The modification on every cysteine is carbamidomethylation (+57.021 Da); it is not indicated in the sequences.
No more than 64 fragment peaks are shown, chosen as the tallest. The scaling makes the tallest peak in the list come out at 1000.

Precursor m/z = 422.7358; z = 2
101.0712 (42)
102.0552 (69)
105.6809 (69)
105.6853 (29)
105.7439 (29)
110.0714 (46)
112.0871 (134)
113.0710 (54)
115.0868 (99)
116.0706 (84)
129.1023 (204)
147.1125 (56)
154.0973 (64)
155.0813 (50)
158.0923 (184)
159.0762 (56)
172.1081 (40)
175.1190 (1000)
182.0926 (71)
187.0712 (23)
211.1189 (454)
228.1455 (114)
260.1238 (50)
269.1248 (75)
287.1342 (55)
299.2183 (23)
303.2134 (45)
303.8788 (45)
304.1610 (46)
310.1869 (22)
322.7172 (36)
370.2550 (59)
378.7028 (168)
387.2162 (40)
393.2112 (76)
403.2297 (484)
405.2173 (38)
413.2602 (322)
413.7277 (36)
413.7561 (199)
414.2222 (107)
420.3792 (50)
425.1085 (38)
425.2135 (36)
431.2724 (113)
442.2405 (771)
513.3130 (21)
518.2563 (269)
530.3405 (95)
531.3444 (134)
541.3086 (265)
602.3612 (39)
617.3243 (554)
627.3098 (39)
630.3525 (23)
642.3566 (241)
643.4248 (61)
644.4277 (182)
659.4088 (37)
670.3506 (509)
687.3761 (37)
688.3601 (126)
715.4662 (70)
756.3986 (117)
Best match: ARVDVER
How sure: 99%
Modifications: none
Monoisotopic mass: 843.4563 Da
Precursor mass error: +0.9 ppm
Cleavages seen: 6 of 6
Stretches of unproven order: none
Peak assignments:
- 175.1190: y(1)
- 442.2405: b(4)
- 617.3243: y(5)
- 670.3506: b(6)
- 403.2297: y(3)
- 211.1189: b(2)-NH3
- 518.2563: y(4)
- 541.3086: b(5)
- 642.3566: a(6)
- 158.0923: y(1)-NH3
- 378.7028: y(6)-NH3++
- 112.0871: imm R-NH3
- 756.3986: y(6)-NH3
- 228.1455: b(2)
- 414.2222: p-NH3++
- 102.0552: imm E
- 287.1342: y(2)-NH3
- 304.1610: y(2)
- 387.2162: y(6)++
- 425.2135: b(4)-NH3
- 413.7277: p-H2O++
- 299.2183: a(3)
- 310.1869: b(3)-NH3
- 513.3130: a(5)

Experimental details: The sample originates from Homo sapiens. Sample conditions: material: right atrium biopsy; clinical group: mitral valve regurgitation; fraction: 6. The proteins were cleaved with trypsin. The measurements used Q Exactive as the mass spectrometer and HCD for fragmentation.